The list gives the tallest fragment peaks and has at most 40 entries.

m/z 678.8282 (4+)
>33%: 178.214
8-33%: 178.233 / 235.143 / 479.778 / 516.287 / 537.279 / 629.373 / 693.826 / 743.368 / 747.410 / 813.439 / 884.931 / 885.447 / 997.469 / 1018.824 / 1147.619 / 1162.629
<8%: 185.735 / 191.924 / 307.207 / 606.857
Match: VYMGHGGK[GG]PWVSDFSHPHYLAGR
Confidence in the match: low
Close rivals: none
Precursor neutral mass: 2711.284 Da
Assigned peaks: 813.439 is y7 | 693.826 is y12++ | 743.368 is y13++ +V | 884.931 is y15++ +PW | 997.469 is y16-NH3++ | 235.143 is a2

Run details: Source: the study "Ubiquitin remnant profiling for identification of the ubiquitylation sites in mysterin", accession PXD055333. The material is from Homo sapiens. The sample: strain: HEK293T; material: cells; genotype: mysterin RING finger mutant (H4014N) overexpression; extract: K-ε-GG ubiquitin remnant peptide enrichment. Protease used: trypsin. The peptide ions were fragmented by HCD; the mass spectrometer was Orbitrap Fusion Lumos.